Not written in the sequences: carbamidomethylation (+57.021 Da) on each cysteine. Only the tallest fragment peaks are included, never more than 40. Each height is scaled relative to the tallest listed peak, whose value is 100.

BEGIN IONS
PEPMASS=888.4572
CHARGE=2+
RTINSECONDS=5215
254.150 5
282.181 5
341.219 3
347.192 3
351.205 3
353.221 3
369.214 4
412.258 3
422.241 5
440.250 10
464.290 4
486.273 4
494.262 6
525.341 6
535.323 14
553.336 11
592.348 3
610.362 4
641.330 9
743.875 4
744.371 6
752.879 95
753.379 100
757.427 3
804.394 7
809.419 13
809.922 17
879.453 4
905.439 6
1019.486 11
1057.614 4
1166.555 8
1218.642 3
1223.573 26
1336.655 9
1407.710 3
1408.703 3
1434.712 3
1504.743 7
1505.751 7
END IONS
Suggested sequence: ASLPALGFNTYFFEAK
Estimated confidence: confident, 99%
Mods: none; Mass error: +3.8 ppm; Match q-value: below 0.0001; Neutral mass: 1774.900 Da
Fragment ions:
ion	m/z
b3-H2O	254.150
int. LPA	282.181
a4	341.219
y3	347.192
b4-H2O	351.205
b4	369.214
a5	412.258
b5-H2O	422.241
b5	440.250
int. PALGF	486.273
y4	494.262
a6	525.341
b6-H2O	535.323
b6	553.336
b7-H2O	592.348
b7	610.362
y5	641.330
y13-H2O^2	743.875
y13-NH3^2	744.371
y13^2	752.879
y13^2 iso1	753.379
b8	757.427
y6	804.394
y14^2	809.419
y14^2 iso1	809.922
prec-H2O^2	879.453
y7	905.439
y8	1019.486
y9	1166.555
y10	1223.573
y11	1336.655
y12	1407.710
y12 iso1	1408.703
y13	1504.743
y13 iso1	1505.751

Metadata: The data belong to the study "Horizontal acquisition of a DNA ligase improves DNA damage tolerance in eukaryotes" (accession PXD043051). The sample was sourced from Adineta vaga. Proteolysis: trypsin. MS/MS acquired on timsTOF Pro.